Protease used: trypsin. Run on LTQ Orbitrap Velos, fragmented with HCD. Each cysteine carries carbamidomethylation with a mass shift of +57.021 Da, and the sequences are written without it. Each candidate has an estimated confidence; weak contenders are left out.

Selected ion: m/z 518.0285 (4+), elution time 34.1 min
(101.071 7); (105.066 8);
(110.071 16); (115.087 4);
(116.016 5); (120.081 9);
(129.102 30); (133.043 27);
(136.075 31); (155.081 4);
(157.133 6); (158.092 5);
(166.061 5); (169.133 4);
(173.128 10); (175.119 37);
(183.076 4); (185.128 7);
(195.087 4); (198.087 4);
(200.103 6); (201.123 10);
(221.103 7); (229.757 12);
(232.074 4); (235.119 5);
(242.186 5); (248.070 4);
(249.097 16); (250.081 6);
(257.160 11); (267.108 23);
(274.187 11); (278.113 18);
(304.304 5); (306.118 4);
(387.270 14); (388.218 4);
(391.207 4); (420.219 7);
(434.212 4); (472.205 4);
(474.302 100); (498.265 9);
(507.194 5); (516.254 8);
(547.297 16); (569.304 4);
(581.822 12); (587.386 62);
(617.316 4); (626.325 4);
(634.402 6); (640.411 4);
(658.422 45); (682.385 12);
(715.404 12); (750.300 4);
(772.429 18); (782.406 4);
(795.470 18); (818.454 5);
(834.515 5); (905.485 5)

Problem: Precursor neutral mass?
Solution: In daltons, 2068.085, from (m/z − 1.00728) × 4.

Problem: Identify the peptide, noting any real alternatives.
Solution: EHGSNKKLAAQSCALSLVR
Conf.: almost certain

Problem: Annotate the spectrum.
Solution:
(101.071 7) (Q immonium); (105.066 8) (n/a);
(110.071 16) (H immonium); (115.087 4) (n/a);
(116.016 5) (n/a); (120.081 9) (n/a);
(129.102 30) (n/a); (133.043 27) (C(cam) immonium);
(136.075 31) (n/a); (155.081 4) (n/a);
(157.133 6) (internal LA-CO); (158.092 5) (y1-NH3+);
(166.061 5) (n/a); (169.133 4) (n/a);
(173.128 10) (internal LS-CO); (175.119 37) (y1+);
(183.076 4) (n/a); (185.128 7) (internal LA);
(195.087 4) (internal HG); (198.087 4) (n/a);
(200.103 6) (internal AQ); (201.123 10) (internal LS);
(221.103 7) (n/a); (229.757 12) (n/a);
(232.074 4) (internal CA); (235.119 5) (n/a);
(242.186 5) (internal KL); (248.070 4) (internal SC);
(249.097 16) (b2-H2O+); (250.081 6) (n/a);
(257.160 11) (y2-NH3+); (267.108 23) (b2+);
(274.187 11) (y2+); (278.113 18) (n/a);
(304.304 5) (n/a); (306.118 4) (b3-H2O+);
(387.270 14) (y3+); (388.218 4) (n/a);
(391.207 4) (n/a); (420.219 7) (n/a);
(434.212 4) (n/a); (472.205 4) (n/a);
(474.302 100) (y4+); (498.265 9) (n/a);
(507.194 5) (b5-H2O+); (516.254 8) (n/a);
(547.297 16) (n/a); (569.304 4) (n/a);
(581.822 12) (n/a); (587.386 62) (y5+);
(617.316 4) (b12-H2O++); (626.325 4) (b12++);
(634.402 6) (n/a); (640.411 4) (y6-H2O+);
(658.422 45) (y6+); (682.385 12) (n/a);
(715.404 12) (n/a); (750.300 4) (n/a);
(772.429 18) (n/a); (782.406 4) (n/a);
(795.470 18) (n/a); (818.454 5) (y7+);
(834.515 5) (n/a); (905.485 5) (y8+)
Further peaks fit a co-eluting peptide: RYNIPHGPVVGSTR [z=3] - 420.219 (y4+); 434.212 (b3+); 547.297 (b4+); 715.404 (y7+); 772.429 (y8+)